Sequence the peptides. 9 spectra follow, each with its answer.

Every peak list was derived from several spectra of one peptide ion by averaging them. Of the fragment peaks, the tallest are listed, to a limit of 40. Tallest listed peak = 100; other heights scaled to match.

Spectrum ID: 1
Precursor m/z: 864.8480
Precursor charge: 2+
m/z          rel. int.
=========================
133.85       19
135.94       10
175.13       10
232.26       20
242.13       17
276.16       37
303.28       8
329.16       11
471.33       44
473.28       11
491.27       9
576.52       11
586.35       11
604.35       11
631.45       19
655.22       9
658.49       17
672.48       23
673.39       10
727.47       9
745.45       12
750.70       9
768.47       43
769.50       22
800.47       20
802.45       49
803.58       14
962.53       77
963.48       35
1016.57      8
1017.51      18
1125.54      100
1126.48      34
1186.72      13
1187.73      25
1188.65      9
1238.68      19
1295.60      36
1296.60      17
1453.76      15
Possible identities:
* DC[Carbamidomethyl]GTGLYC[Carbamidomethyl]GNC[Carbamidomethyl]PAAGR (confidence 99%)
Annotation: 175.13 -> y1, 232.26 -> y2, 276.16 -> b2, 303.28 -> y3, 471.33 -> y5, 473.28 -> b5-H2O, 491.27 -> b5, 586.35 -> b6-H2O, 604.35 -> b6, 631.45 -> y6, 727.47 -> y7-H2O or y14^2+, 745.45 -> y7, 802.45 -> y8, 803.58 -> y8 13C, 962.53 -> y9, 963.48 -> y9 13C, 1125.54 -> y10, 1126.48 -> y10 13C, 1238.68 -> y11, 1295.60 -> y12, 1296.60 -> y12 13C, 1453.76 -> y14

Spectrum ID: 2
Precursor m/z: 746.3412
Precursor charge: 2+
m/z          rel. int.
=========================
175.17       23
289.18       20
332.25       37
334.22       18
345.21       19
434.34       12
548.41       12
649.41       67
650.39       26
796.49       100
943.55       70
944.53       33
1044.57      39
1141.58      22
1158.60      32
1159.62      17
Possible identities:
* DAFNTFFSETGAGK (confidence 90%)
Annotation: 332.25 -> y4, 334.22 -> b3, 649.41 -> y7, 650.39 -> y7 13C, 796.49 -> y8, 943.55 -> y9, 944.53 -> y9 13C, 1044.57 -> y10, 1141.58 -> y11-NH3, 1158.60 -> y11, 1159.62 -> y11 13C

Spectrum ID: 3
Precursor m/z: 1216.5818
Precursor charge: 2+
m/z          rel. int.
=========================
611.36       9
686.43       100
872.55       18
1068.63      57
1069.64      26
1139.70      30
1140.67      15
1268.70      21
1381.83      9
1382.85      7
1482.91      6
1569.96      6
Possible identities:
* ETVETSESSTLEAPVSVPDETPK (confidence 90%)
Annotation: 686.43 -> y6, 872.55 -> y8, 1068.63 -> y10, 1069.64 -> y10 13C, 1139.70 -> y11, 1140.67 -> y11 13C, 1268.70 -> y12, 1381.83 -> y13, 1382.85 -> y13 13C, 1482.91 -> y14, 1569.96 -> y15

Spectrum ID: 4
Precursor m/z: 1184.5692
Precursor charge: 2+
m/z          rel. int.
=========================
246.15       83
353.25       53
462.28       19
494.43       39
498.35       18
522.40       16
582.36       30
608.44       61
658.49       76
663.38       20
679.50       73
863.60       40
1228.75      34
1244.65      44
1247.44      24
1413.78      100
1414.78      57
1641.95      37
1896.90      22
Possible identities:
* C[Carbamidomethyl]LTPPSALDGEC[Carbamidomethyl]GFLAANLYAK (confidence 90%)
Annotation: 246.15 -> a2, 494.43 -> y4, 608.44 -> y5, 679.50 -> y6, 863.60 -> y8, 1413.78 -> y13, 1414.78 -> y13 13C, 1641.95 -> y15, 1896.90 -> y18

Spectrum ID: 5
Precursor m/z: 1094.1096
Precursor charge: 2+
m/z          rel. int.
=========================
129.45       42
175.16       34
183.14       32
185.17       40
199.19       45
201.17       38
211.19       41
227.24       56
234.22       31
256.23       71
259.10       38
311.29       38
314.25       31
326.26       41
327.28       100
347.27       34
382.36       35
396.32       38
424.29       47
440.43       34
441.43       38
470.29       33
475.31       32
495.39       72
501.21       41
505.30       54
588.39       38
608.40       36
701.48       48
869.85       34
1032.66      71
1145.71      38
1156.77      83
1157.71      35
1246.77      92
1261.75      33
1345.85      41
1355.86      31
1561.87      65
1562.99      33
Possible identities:
* AAIAISVSEVTLTDDILQLSK (confidence 99%)
Annotation: 234.22 -> y2, 256.23 -> b3, 327.28 -> b4, 347.27 -> y3, 440.43 -> b5, 475.31 -> y4, 588.39 -> y5, 608.40 -> b7-H2O, 701.48 -> y6, 1032.66 -> y9, 1145.71 -> y10, 1246.77 -> y11, 1345.85 -> y12, 1561.87 -> y14, 1562.99 -> y14 13C

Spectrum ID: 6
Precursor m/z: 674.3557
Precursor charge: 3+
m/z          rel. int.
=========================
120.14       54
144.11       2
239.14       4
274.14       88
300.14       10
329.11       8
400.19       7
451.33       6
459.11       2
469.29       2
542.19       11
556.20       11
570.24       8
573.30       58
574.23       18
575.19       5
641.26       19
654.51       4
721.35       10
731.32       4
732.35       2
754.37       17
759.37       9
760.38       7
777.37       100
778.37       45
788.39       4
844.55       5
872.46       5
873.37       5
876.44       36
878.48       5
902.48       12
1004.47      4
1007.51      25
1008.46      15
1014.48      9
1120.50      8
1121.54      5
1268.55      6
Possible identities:
* AAAAAADVIFLMVGFPSDVR (confidence 90%)
Annotation: 120.14 -> imm F, 274.14 -> y2, 451.33 -> b10^2+, 459.11 -> y4-NH3, 542.19 -> b7, 556.20 -> y5-NH3, 573.30 -> y5, 574.23 -> y5 13C, 641.26 -> b8, 731.32 -> y13-H2O^2+, 754.37 -> b9, 759.37 -> y7-H2O, 777.37 -> y7, 778.37 -> y7 13C, 876.44 -> y8, 1007.51 -> y9, 1008.46 -> y9 13C, 1014.48 -> b11, 1120.50 -> y10, 1121.54 -> y10 13C

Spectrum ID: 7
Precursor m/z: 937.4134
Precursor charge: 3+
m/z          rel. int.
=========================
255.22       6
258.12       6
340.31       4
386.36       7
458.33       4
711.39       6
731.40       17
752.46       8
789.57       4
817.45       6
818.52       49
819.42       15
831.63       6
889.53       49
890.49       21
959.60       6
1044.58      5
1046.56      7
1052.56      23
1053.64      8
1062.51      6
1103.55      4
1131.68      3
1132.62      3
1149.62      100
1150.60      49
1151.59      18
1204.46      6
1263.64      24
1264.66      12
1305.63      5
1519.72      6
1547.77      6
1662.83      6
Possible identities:
* AAPC[Carbamidomethyl]SSHTFSGTTGGQNPYASC[Carbamidomethyl]ADLPR (confidence 90%)
Annotation: 255.22 -> y2-NH3, 711.39 -> b7, 731.40 -> y6, 818.52 -> y7, 819.42 -> y7 13C, 831.63 -> b17^2+, 889.53 -> y8, 890.49 -> y8 13C, 959.60 -> b9, 1046.56 -> b10, 1052.56 -> y9, 1053.64 -> y9 13C, 1103.55 -> b11, 1131.68 -> y10-H2O, 1132.62 -> y10-NH3, 1149.62 -> y10, 1150.60 -> y10 13C, 1263.64 -> y11, 1264.66 -> y11 13C, 1305.63 -> b13, 1547.77 -> b16

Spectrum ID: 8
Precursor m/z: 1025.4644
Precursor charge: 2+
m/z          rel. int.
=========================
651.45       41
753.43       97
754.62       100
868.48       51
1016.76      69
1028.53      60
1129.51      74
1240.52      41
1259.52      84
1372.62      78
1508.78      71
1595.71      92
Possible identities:
* DIILSHLETC[Carbamidomethyl]DTC[Carbamidomethyl]GGSGSK (confidence 90%)
Annotation: 651.45 -> a6, 753.43 -> y8, 868.48 -> y9, 1016.76 -> precursor-H2O^2+, 1028.53 -> y10, 1129.51 -> y11, 1508.78 -> y14, 1595.71 -> y15

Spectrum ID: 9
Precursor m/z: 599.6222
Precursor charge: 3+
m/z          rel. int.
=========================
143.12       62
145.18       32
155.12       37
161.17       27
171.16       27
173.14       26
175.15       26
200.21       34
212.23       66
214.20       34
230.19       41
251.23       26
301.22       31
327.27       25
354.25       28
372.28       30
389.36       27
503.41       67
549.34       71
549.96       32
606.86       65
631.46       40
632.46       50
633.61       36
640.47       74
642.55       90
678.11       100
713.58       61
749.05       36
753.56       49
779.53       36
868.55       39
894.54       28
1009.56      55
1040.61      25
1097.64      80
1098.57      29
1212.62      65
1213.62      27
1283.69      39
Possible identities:
* ATGAAAAADGGDDLHNTLR (confidence 99%)
Annotation: 145.18 -> a2, 155.12 -> b2-H2O, 173.14 -> b2, 175.15 -> y1, 212.23 -> b3-H2O, 230.19 -> b3, 301.22 -> b4, 354.25 -> b5-H2O, 372.28 -> b5, 389.36 -> y3, 503.41 -> y4, 549.34 -> y10^2+, 606.86 -> y11^2+, 640.47 -> y5, 642.55 -> y12^2+, 678.11 -> y13^2+, 713.58 -> y14^2+, 749.05 -> y15^2+, 753.56 -> y6, 868.55 -> y7, 1040.61 -> y9, 1097.64 -> y10, 1098.57 -> y10 13C, 1212.62 -> y11, 1213.62 -> y11 13C, 1283.69 -> y12

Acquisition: The origin of the sample is Zea mays. The data were collected using HCD fragmentation. The fragment scans are low resolution (about ±0.5 m/z).